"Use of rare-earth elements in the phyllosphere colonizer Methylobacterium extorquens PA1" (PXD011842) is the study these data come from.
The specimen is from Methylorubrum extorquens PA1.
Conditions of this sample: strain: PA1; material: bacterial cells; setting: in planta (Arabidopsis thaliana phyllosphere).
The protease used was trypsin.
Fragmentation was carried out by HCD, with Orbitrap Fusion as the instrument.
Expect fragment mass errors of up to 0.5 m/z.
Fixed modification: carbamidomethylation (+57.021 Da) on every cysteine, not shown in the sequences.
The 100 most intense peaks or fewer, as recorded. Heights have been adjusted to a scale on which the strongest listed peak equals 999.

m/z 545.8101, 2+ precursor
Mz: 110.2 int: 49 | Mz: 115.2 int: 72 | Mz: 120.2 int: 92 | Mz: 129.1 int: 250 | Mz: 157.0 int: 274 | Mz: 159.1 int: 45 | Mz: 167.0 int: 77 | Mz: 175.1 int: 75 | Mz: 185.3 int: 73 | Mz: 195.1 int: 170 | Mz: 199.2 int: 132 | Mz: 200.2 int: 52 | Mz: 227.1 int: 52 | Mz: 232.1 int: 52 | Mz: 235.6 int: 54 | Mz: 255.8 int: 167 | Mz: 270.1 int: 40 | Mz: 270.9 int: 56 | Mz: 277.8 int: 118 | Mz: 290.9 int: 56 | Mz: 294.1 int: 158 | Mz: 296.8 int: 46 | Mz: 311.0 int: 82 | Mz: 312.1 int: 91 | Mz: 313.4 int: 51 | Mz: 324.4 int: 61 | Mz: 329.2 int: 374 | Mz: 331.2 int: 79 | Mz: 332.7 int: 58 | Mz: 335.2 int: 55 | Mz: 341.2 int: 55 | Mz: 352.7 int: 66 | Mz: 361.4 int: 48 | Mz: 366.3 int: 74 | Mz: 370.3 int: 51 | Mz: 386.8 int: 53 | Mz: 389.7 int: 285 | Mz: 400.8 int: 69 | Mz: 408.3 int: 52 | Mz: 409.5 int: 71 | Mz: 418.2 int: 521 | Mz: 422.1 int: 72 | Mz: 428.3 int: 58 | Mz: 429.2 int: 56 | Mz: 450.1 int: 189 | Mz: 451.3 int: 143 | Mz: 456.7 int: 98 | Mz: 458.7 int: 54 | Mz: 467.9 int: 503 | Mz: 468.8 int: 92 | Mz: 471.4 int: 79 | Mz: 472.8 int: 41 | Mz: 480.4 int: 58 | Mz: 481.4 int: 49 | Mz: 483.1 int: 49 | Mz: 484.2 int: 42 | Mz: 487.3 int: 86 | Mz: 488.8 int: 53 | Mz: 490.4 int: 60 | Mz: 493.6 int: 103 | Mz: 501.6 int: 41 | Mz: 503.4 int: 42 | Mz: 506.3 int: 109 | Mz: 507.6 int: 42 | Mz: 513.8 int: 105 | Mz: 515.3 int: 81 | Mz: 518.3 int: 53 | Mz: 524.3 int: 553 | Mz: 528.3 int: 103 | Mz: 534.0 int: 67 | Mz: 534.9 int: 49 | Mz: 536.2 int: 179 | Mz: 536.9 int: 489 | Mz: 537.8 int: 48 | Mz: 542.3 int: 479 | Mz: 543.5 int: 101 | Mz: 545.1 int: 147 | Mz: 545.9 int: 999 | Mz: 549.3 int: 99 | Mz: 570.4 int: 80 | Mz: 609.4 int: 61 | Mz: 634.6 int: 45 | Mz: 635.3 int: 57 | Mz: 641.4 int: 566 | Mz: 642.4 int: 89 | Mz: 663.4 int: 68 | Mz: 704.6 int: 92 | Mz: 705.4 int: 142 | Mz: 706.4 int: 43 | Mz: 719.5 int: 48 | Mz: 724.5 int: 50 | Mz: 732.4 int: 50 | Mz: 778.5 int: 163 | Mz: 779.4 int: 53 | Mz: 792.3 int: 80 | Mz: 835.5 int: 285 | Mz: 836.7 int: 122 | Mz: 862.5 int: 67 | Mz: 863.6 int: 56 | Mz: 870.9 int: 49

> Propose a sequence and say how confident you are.
[Carbamyl]-IVGHVNVPGR, 90%

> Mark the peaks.
110.2 [imm(H)], 129.1 [a1], 157.0 [b1], 175.1 [y1], 232.1 [y2], 329.2 [y3], 389.7 [y7(2+)], 418.2 [y8(2+)], 428.3 [y4], 450.1 [b4], 467.9 [y9(2+)], 536.9 [precursor-18(2+)], 542.3 [y5], 543.5 [y5 iso1], 549.3 [b5], 641.4 [y6], 642.4 [y6 iso1], 663.4 [b6], 778.5 [y7], 779.4 [y7 iso1], 835.5 [y8]

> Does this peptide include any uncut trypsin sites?
Missed cleavages: none.

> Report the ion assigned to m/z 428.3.
The peak at m/z 428.3 comes from y4, that is, the last 4 residues (VPGR), charge 1+.

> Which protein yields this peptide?
NAD(P) transhydrogenase subunit alpha part 1 (BK022_05945, A0A1S1P313), residues 313 to 322 (shared; other genes: 1).

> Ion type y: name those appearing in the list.
y1, y2, y3, y4, y5, y6, y7, y8 and y9.